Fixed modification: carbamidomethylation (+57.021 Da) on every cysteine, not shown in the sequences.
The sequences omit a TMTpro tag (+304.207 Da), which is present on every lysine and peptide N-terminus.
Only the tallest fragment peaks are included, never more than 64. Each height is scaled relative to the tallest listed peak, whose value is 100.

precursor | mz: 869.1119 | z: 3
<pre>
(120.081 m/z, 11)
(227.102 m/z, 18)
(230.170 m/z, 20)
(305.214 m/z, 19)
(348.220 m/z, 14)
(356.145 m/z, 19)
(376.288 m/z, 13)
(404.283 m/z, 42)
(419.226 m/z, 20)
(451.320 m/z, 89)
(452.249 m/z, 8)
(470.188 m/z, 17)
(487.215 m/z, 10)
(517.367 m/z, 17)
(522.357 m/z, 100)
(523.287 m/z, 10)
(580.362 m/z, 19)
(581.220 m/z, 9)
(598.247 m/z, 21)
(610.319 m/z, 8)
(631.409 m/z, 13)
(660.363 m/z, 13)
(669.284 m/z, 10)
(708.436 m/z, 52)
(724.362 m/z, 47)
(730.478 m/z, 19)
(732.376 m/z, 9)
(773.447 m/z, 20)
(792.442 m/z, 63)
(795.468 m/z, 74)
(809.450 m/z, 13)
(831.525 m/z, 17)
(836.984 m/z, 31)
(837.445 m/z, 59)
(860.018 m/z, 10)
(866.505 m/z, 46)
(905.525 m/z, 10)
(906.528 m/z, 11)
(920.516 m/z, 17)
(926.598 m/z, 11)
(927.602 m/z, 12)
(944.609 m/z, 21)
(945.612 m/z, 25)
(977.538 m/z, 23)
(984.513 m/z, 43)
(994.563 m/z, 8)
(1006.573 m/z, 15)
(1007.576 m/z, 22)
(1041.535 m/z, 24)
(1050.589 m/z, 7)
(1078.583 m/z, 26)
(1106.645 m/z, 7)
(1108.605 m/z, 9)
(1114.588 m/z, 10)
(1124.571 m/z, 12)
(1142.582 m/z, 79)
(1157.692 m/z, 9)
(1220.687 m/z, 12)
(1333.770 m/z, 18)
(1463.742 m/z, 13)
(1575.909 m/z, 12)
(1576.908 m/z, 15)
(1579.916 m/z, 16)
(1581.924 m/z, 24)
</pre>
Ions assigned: y1 = 451.32, y2 = 522.36, y3 = 708.44, y4 = 795.47, y5 = 866.51, y6 = 994.56, y7 = 1108.61, y10 = 1463.74, y10^2 = 732.38, b1 = 452.25, b2 = 523.29, b3 = 610.32, b4 = 724.36, b5 = 837.45, b6 = 984.51, b7 = 1041.54, b8 = 1142.58, y6-NH3 = 977.54, b4-CH4SO = 660.36, b5-CH4SO = 773.45, b6-CH4SO = 920.52, b8-CH4SO = 1078.58, b8-H2O = 1124.57, a5 = 809.45, a8 = 1114.59, int(PE) = 227.10, int(PEE) = 356.15, int(IFGT) = 419.23, int(PEEN) = 470.19, int(PEENQ) = 598.25, int(PEENQA) = 669.28, Imm-F = 120.08, intact tag = 305.21
Peptide call: M(ox)ASNIFGTPEENQASWAK
ID confidence: 0.99
Molecular formula: C102[13C]14H179N25[15N]4O36S | Error: -0.0 ppm | Explained intensity: 63% | Cleavages seen: 15 of 17 | Organism: Homo sapiens

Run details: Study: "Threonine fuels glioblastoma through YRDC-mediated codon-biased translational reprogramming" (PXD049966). Species sampled: Homo sapiens. Recorded for this sample: strain: GSC456; material: glioblastoma stem cells; health: glioblastoma; fraction: 04. Proteolysis: trypsin. Acquired on Orbitrap Fusion Lumos with HCD.